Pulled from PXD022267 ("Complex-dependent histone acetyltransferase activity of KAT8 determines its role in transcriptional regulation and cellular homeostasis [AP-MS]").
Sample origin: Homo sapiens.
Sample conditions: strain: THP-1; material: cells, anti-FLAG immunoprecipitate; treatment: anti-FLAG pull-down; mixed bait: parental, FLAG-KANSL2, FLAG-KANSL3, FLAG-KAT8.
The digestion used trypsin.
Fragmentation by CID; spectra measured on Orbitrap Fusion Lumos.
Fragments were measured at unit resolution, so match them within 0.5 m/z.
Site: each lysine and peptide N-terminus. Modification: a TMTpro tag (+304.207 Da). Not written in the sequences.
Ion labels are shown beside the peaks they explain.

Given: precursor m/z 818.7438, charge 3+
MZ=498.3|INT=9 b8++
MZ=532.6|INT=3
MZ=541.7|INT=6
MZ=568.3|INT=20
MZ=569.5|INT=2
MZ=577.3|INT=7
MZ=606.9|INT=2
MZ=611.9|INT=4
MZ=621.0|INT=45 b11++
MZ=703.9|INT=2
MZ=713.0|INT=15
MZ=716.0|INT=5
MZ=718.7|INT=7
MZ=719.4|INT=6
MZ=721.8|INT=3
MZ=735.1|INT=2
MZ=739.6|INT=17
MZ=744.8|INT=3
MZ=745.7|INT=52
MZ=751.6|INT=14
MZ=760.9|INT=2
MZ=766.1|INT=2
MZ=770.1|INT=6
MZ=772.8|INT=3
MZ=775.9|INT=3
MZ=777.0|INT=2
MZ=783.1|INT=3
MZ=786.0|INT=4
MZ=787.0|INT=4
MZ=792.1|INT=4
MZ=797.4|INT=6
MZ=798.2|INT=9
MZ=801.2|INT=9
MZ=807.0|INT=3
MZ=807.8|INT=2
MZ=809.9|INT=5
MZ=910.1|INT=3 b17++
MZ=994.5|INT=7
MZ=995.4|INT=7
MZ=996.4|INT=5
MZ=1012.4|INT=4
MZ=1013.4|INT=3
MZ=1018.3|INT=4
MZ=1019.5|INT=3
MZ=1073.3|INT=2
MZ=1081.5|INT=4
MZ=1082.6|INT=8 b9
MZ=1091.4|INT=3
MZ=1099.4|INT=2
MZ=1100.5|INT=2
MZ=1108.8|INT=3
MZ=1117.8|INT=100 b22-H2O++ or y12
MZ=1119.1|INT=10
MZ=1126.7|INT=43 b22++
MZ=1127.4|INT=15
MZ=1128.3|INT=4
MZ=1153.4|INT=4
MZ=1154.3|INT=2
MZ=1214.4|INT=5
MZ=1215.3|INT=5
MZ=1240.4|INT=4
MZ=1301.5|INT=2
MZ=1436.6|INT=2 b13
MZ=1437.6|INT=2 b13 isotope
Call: SSSSEGGVSASPVPSVVSSSTAPS (90%)
Modifications: only the fixed ones | Calculated monoisotopic mass: 2453.2094 Da | Precursor mass error: +0.1 ppm | Explained intensity: 39% | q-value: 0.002 | Measured neutral mass: 2453.210 Da | Stretches of unproven order: S1-V8, A10-S11, P12-V13, P14-V17, S18-A22, P23-S24